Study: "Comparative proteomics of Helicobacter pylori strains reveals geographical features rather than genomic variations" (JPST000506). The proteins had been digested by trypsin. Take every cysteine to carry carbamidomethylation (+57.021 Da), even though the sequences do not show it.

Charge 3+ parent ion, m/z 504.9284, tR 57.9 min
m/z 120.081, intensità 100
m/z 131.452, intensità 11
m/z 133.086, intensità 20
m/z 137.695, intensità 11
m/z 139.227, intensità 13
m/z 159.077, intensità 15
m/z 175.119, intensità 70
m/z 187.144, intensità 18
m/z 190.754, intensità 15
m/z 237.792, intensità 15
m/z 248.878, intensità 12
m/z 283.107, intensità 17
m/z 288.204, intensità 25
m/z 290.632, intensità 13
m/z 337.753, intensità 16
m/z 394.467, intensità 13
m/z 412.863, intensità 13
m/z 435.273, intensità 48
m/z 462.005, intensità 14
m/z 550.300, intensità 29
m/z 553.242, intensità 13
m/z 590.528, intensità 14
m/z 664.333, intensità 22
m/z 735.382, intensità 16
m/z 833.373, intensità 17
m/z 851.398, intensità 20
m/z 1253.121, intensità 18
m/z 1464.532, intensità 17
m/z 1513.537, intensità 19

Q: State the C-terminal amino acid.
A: Arginine, R.

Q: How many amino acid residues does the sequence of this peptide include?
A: The peptide has 13 residues.

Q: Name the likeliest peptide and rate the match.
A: LSFTTIDANDFLR
Est. probability: 99%

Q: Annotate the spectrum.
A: [(120.081, "imm(F)"), (175.119, "y1"), (288.204, "y2"), (435.273, "y3"), (550.300, "b5"), (664.333, "y5"), (735.382, "y6"), (833.373, "y7-NH3")]